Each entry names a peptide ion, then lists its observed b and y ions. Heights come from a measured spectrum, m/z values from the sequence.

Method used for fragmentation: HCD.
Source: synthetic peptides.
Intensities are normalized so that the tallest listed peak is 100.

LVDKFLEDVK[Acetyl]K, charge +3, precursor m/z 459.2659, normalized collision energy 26
147.113 6 y_1
213.160 15 b_2
317.218 12 y_2
416.287 10 y_3
456.282 1 b_4
524.805 20 y_8(2+)
531.314 21 y_4
582.319 100 y_9(2+)
603.350 6 b_5
631.853 72 y_10(2+)
660.356 22 y_5
716.434 2 b_6
773.440 26 y_6
920.509 33 y_7
1048.604 1 y_8

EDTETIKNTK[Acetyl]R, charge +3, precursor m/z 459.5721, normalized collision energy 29
175.119 10 y_1
223.640 3 y_3(2+)
245.077 5 b_2
344.709 64 y_5(2+)
401.251 31 y_6(2+)
446.272 26 y_3
451.775 100 y_7(2+)
516.296 54 y_8(2+)
560.315 80 y_4
566.820 58 y_9(2+)
624.333 26 y_10(2+)
688.410 51 y_5
801.494 8 y_6
902.542 7 y_7

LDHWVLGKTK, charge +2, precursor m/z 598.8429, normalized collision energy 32
147.113 40 y_1
248.160 42 y_2
366.177 74 b_3
376.255 8 y_3
433.277 27 y_4
484.787 100 y_8(2+)
525.790 11 b_9(2+)
542.301 27 y_9(2+)
546.361 32 y_5
552.257 29 b_4
645.429 49 y_6
651.325 33 b_5
764.409 18 b_6
821.430 8 b_7
831.509 62 y_7
949.525 7 b_8
968.568 7 y_8
1050.573 5 b_9

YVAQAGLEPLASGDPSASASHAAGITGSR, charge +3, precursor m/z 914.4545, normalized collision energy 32
175.119 6 y_1
262.151 2 y_2
263.139 43 b_2
319.172 8 y_3
334.176 19 b_3
420.220 21 y_4
435.233 4 y_9(2+)
462.235 15 b_4
478.749 2 y_10(2+)
533.272 12 b_5
557.784 4 y_12(2+)
590.326 23 y_6
593.302 4 y_13(2+)
636.818 3 y_14(2+)
661.363 25 y_7
685.345 84 y_15(2+)
703.377 6 b_7
732.400 27 y_8
742.858 5 y_16(2+)
771.369 9 y_17(2+)
814.885 21 y_18(2+)
832.420 6 b_8
850.403 25 y_19(2+)
869.459 18 y_9
906.945 7 y_20(2+)
955.472 100 y_21(2+)
956.491 57 y_10
1019.993 9 y_22(2+)
1027.528 13 y_11
1076.519 2 b_23(2+)
1105.046 10 y_24(2+)
1114.560 20 y_12
1140.564 8 y_25(2+)
1185.597 9 y_13
1240.112 2 y_27(2+)
1240.606 3 b_27(2+)
1272.629 6 y_14
1369.682 82 y_15
1372.674 2 b_14
1484.709 4 y_16
1541.730 9 y_17
1628.762 12 y_18
1699.799 6 y_19
1812.883 1 y_20
1909.936 3 y_21

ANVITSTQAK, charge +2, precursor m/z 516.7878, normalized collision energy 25
147.113 1 y_1
186.087 75 b_2
218.150 2 y_2
285.156 61 b_3
346.208 2 y_3
398.240 9 b_4
424.248 3 y_8(2+)
447.256 5 y_4
481.269 2 y_9(2+)
534.288 18 y_5
635.336 100 y_6
748.420 81 y_7
847.488 26 y_8

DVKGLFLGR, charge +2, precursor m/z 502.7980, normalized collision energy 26
175.119 2 y_1
215.103 6 b_2
232.140 3 y_2
343.198 3 b_3
345.224 5 y_3
387.231 8 b_7(2+)
395.750 99 y_7(2+)
400.219 5 b_4
445.285 57 y_8(2+)
492.293 18 y_4
513.303 6 b_5
605.377 11 y_5
660.372 2 b_6
662.398 100 y_6
773.456 2 b_7
790.493 24 y_7

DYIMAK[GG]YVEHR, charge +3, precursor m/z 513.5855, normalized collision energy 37
175.119 34 y_1
279.098 38 b_2
312.178 50 y_2
392.182 5 b_3
441.220 34 y_3
473.249 17 y_6(2+)
508.767 25 y_7(2+)
540.289 44 y_4
574.287 25 y_8(2+)
630.830 4 y_9(2+)
703.352 100 y_5
945.490 25 y_6
1016.527 38 y_7
1147.568 9 y_8

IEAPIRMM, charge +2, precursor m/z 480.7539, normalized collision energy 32
150.058 2 y_1
243.134 55 b_2
314.171 5 b_3
324.172 23 y_5(2+)
359.691 2 y_6(2+)
437.200 6 y_3
550.284 11 y_4
647.337 66 y_5
718.374 100 y_6
847.416 39 y_7